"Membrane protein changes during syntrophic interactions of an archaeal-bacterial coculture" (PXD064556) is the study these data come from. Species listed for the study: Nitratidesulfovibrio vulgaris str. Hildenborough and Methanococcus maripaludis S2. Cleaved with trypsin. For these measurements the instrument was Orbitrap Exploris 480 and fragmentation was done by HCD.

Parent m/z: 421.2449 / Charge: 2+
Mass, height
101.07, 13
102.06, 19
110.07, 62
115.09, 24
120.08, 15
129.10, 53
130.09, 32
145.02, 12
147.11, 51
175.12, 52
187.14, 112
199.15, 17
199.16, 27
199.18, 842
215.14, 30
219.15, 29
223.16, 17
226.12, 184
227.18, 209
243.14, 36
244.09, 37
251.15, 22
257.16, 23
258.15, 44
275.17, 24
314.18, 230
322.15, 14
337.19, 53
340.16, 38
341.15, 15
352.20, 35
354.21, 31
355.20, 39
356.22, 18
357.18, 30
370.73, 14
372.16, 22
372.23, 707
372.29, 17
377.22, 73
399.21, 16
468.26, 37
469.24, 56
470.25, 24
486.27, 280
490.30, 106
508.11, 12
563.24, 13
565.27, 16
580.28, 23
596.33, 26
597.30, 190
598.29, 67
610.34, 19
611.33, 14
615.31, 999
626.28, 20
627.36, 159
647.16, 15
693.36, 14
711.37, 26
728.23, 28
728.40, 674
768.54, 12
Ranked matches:
1. LLENPQK (prob. 0.99)
Mods: none; Molecular formula: C37H64N10O12; Mass error: +5.6 ppm; Bonds covered: 6 of 6; Order not fixed by the main ion series: none
Annotation:
147.11  y(1)
275.17  y(2)
372.23  y(3)
486.27  y(4)
615.31  y(5)
728.40  y(6)
227.18  b(2)
356.22  b(3)
129.10  y(1)-H2O
130.09  y(1)-NH3
257.16  y(2)-H2O
258.15  y(2)-NH3
354.21  y(3)-H2O
355.20  y(3)-NH3
468.26  y(4)-H2O
469.24  y(4)-NH3
597.30  y(5)-H2O
598.29  y(5)-NH3
711.37  y(6)-NH3
199.18  a(2)
215.14  internal LE-CO
226.12  internal PQ
243.14  internal LE
244.09  internal EN
340.16  internal NPQ
341.15  internal ENP
357.18  internal LEN
101.07  imm. Q
102.06  imm. E